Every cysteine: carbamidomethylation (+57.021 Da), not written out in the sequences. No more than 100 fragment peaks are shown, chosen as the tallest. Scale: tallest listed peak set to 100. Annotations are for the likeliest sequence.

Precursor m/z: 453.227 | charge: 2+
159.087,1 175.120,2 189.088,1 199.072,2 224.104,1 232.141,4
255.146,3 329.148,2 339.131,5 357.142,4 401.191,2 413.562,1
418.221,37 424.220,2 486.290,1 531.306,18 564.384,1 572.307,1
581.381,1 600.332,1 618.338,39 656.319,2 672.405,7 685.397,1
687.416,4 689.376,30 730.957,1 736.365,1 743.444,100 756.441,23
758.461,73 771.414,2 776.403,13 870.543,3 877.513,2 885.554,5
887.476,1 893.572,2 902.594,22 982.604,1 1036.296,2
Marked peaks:
618.34 y5
418.22 y3
689.38 y6
531.31 y4
776.40 y7
232.14 y2
357.14 b4-H2O
401.19 y3-NH3
199.07 b2-H2O
175.12 y1
600.33 y5-H2O
189.09 a2
Top hit: ESASLWGR, probability 99%
Chemical formula: C39H60N12O13 | Cleavages seen: 7 of 7 | Protein match: Photosystem II protein D1 (psbA, Q6YXN7) | Species: Physcomitrium patens

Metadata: Taxonomy: Physcomitrium patens. Digested with trypsin. Tandem mass spectra were obtained on LTQ Orbitrap Velos.